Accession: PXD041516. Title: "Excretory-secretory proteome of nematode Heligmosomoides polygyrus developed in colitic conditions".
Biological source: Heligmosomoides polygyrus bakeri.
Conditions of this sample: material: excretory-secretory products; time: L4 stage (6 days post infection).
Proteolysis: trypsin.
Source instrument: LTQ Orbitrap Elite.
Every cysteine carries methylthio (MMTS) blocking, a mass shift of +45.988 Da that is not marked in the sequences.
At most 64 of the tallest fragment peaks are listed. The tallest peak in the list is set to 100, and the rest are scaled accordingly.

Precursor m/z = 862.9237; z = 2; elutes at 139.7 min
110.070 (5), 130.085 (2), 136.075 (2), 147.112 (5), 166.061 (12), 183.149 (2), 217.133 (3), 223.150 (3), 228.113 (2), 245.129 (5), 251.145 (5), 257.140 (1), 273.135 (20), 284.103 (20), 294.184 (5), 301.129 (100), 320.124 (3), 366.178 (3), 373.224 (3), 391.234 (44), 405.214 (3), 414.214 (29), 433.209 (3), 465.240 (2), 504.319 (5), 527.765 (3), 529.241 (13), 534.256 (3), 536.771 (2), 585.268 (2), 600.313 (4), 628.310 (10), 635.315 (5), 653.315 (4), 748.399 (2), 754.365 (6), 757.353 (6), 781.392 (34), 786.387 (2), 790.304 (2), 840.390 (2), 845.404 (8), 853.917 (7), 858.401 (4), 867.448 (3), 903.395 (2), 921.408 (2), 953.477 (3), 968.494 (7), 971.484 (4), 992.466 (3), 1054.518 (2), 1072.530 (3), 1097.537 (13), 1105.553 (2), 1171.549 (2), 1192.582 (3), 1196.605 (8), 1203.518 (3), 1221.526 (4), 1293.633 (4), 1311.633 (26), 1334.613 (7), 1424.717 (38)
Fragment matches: 147.112 is y(1), 294.184 is y(2), 391.234 is y(3), 504.319 is y(4), 653.315 is y(5), 754.365 is y(6), 867.448 is y(7), 968.494 is y(8), 1097.537 is y(9), 1196.605 is y(10), 1311.633 is y(11), 1424.717 is y(12), 781.392 is y(13) 2+, 301.129 is b(2), 414.214 is b(3), 529.241 is b(4), 628.310 is b(5), 757.353 is b(6), 858.401 is b(7), 971.484 is b(8), 1072.530 is b(9), 536.771 is b(9) 2+, 1221.526 is b(10), 1334.613 is b(11), 130.085 is y(1)-NH3, 373.224 is y(3)-H2O, 1293.633 is y(11)-H2O, 840.390 is b(7)-H2O, 953.477 is b(8)-H2O, 1054.518 is b(9)-H2O, 527.765 is b(9)-H2O 2+, 1203.518 is b(10)-H2O, 273.135 is a(2), 600.313 is a(5), 853.917 is precursor-H2O 2+, 217.133 is PF-CO internal, 245.129 is PF internal, 366.178 is HLD internal, 110.070 is Imm-H, 136.075 is Imm-Y
Possible identities:
1. YHLDVETLTCLPFK (99%)
Chemical formula: C79H121N17O22S2 | Theoretical neutral mass: 1723.8314 Da | Error: +0.9 ppm | Share of listed intensity explained: 83% | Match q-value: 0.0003 | Protein match: BPTI/Kunitz inhibitor domain-containing protein (HPBE_LOCUS10356, A0A183FRB2) | Protein positions: 14-27 | Protein's organism: Heligmosomoides polygyrus